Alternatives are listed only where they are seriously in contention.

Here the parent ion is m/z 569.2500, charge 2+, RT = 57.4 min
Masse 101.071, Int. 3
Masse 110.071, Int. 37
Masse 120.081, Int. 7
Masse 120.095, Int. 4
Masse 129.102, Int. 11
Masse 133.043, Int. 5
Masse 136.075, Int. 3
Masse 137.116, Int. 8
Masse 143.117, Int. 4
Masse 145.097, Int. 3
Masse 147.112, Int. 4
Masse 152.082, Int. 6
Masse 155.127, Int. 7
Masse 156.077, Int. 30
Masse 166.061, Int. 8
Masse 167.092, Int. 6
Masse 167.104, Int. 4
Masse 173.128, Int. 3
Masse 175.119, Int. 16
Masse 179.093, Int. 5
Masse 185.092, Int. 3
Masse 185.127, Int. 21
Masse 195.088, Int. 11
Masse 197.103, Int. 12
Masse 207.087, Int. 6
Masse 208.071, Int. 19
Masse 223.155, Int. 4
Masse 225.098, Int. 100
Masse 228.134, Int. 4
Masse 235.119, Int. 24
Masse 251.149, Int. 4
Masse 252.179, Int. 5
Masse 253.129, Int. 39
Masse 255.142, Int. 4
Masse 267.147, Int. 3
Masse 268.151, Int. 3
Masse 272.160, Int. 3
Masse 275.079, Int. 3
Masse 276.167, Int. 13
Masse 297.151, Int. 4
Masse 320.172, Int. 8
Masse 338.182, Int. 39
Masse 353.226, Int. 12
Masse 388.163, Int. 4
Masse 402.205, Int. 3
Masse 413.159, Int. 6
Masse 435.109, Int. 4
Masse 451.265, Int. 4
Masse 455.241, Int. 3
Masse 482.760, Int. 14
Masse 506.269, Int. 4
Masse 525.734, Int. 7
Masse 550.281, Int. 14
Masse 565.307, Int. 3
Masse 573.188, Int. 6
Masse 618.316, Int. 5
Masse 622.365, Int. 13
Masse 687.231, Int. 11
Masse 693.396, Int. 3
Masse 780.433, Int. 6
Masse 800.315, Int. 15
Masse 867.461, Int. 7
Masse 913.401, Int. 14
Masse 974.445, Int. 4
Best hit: SHLLNC[Carbamidomethyl]C[Carbamidomethyl]PH
Confidence in the match: very strong
Molecular formula: C46H72N16O14S2; Precursor mass error: -0.1 ppm; Cleavages seen: 8 of 8; Species: Homo sapiens; Observed mass: 1136.485 Da
Peak annotations: 156.08 -> y(1) | 253.13 -> y(2) | 413.16 -> y(3) | 573.19 -> y(4) | 687.23 -> y(5) | 800.32 -> y(6) | 913.40 -> y(7) | 525.73 -> y(8)²⁺ | 225.10 -> b(2) | 338.18 -> b(3) | 451.27 -> b(4) | 565.31 -> b(5) | 235.12 -> y(2)-H2O | 207.09 -> b(2)-H2O | 320.17 -> b(3)-H2O | 197.10 -> a(2) | 223.16 -> internal HL-CO | 228.13 -> internal LN | 251.15 -> internal HL | 275.08 -> internal NC[Carbamidomethyl] | 388.16 -> internal LNC[Carbamidomethyl] | 435.11 -> internal NC[Carbamidomethyl]C[Carbamidomethyl] | 110.07 -> Imm-H | 133.04 -> Imm-C(cam)

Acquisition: Source species: Homo sapiens. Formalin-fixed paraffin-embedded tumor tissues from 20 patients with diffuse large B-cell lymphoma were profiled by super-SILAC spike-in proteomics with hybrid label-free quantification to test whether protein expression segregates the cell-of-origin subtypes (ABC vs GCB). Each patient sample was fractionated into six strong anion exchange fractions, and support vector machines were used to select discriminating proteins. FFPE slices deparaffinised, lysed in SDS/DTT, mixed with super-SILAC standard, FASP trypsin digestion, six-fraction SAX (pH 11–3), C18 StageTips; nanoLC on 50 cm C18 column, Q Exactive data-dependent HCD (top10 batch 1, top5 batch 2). Fragmentation technique: HCD.